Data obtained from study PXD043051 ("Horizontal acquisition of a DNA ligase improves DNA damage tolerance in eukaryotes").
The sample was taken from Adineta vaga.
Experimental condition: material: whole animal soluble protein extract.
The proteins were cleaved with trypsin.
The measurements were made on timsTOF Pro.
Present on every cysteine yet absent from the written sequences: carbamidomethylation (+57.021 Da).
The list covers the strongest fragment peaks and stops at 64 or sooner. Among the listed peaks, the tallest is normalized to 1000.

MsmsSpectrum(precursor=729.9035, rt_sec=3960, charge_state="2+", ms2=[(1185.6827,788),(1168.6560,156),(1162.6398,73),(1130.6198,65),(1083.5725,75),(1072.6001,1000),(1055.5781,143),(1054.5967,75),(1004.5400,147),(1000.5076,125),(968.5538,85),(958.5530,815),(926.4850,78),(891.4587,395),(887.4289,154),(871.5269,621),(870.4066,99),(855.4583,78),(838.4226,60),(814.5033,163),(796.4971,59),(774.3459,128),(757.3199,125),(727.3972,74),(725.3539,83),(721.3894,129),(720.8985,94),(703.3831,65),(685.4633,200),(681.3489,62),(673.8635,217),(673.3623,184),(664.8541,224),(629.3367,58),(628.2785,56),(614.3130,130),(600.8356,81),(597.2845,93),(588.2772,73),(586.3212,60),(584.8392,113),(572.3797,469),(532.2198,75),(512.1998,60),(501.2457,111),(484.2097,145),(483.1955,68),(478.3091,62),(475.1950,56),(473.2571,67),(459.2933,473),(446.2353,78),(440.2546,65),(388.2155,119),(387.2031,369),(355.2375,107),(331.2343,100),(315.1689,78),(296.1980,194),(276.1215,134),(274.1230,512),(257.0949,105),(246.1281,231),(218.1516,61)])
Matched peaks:
y2 +AK 218.1516
y3 +L 331.2343
y4 +Q 459.2933
y5 +I 572.3797
y6 +I 685.4633
y7 +E 814.5033
y8 +G 871.5269
y9 +S 958.5530
y10 +N 1072.6001
y11 +L 1185.6827
y12²⁺ +C 673.3623
b2 +LC 274.1230
b3 +L 387.2031
b4 +N 501.2457
b5 +S 588.2772
b7 +GE 774.3459
b8 +I 887.4289
b9 +I 1000.5076
y7-H2O 796.4971
y10-H2O 1054.5967
y10-NH3 1055.5781
y11-NH3 1168.6560
y11-NH3²⁺ 584.8392
y12-NH3²⁺ 664.8541
b6-NH3 628.2785
b7-NH3 757.3199
b8-NH3 870.4066
a2 246.1281
a4 473.2571
prec-H2O²⁺ 720.8985
prec-NH3²⁺ 721.3894
internal LNS 315.1689
internal CLNS 475.1950
y12²⁺+i 673.8635
Assignment: LCLNSGEIIQLAK (99%)
Monoisotopic mass: 1457.7912 Da; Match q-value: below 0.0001; Measured neutral mass: 1457.792 Da